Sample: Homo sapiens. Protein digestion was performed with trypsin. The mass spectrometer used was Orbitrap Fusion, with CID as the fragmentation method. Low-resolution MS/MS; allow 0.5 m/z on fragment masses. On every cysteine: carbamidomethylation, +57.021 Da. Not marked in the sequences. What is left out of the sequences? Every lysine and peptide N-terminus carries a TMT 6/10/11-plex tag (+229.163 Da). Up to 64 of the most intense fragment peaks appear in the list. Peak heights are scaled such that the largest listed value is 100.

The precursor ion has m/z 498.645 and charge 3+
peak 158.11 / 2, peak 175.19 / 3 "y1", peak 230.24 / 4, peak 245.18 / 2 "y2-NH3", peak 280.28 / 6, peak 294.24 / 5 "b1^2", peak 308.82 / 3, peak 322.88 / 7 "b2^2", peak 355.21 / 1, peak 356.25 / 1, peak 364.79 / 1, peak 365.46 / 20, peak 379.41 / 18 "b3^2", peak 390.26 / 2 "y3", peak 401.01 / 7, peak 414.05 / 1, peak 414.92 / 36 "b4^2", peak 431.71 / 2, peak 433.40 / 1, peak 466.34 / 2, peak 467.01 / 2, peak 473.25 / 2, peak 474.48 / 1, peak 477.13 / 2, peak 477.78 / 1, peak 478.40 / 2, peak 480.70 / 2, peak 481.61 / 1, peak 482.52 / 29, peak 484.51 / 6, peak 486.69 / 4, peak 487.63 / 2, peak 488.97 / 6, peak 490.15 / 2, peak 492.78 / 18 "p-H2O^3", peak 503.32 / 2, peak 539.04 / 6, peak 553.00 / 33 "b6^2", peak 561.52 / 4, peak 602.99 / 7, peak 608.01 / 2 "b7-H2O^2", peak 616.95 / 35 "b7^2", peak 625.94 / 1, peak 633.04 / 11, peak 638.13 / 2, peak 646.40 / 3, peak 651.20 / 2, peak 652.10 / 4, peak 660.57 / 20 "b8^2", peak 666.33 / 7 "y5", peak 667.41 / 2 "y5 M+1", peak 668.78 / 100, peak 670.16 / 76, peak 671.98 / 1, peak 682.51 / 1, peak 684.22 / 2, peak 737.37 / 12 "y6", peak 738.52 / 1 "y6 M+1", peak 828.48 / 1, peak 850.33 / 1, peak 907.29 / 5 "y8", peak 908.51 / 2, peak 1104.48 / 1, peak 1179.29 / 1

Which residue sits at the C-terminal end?
Arginine, i.e. R.

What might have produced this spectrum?
1. KGLAYIQSR (prob. 99%)